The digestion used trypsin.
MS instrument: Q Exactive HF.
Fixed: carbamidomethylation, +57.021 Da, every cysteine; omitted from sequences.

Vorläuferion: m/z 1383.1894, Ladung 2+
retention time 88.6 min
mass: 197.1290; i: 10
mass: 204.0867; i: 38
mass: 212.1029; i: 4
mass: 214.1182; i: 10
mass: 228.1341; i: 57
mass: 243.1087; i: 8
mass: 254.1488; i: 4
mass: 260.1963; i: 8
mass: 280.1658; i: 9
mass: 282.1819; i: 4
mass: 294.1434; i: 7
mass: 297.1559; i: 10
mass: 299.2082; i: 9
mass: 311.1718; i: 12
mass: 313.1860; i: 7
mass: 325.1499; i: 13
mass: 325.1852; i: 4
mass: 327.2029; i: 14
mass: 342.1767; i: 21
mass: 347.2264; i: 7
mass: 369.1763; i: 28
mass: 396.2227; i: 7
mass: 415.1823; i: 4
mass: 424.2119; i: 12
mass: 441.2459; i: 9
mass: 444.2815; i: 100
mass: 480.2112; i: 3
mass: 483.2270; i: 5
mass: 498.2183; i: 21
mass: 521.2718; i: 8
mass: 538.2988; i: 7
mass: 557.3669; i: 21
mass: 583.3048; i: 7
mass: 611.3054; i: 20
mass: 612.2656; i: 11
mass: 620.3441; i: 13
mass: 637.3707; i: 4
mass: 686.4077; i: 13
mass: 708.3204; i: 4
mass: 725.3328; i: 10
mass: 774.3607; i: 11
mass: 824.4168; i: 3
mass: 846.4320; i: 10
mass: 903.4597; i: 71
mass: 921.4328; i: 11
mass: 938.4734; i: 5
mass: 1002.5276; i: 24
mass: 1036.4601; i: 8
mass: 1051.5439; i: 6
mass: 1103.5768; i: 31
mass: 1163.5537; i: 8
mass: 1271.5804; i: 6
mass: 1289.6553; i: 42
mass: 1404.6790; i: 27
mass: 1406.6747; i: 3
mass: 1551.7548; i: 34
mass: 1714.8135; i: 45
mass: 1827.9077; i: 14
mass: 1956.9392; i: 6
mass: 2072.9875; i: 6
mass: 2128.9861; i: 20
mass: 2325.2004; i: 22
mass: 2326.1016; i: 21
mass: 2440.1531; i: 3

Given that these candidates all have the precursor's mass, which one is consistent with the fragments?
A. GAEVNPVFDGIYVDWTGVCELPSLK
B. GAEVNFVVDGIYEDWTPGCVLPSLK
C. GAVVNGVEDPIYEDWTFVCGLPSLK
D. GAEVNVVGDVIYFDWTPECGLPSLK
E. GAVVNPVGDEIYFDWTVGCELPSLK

Option: E; peptide: GAVVNPVGDEIYFDWTVGCELPSLK. Series b and y, matched ions: 10 for A, 4 for B, 12 for C, 5 for D and 22 for E.

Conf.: 0.90
Fragment assignments: 444.2815 = y4, 903.4597 = y8, 228.1341 = b3, 1714.8135 = y14, 1289.6553 = y11, 1551.7548 = y13, 1103.5768 = y10, 369.1763 = int PVGD, 1404.6790 = y12, 1002.5276 = y9, 498.2183 = int PVGDE, 557.3669 = y5, 2128.9861 = y18, 611.3054 = int PVGDEI, 327.2029 = b4, 1827.9077 = y15, 620.3441 = b7-NH3, 686.4077 = y6, 311.1718 = int VNP, 921.4328 = b10-NH3, 214.1182 = int VN, 846.4320 = y7, 197.1290 = int PV, 299.2082 = a4, 441.2459 = b5, 260.1963 = y2, 521.2718 = b6-NH3, 538.2988 = b6, 313.1860 = int VVN, 347.2264 = y3, 1051.5439 = b11, 1956.9392 = y16, 212.1029 = int NP, 637.3707 = b7, 415.1823 = int GDEI, 254.1488 = int PVG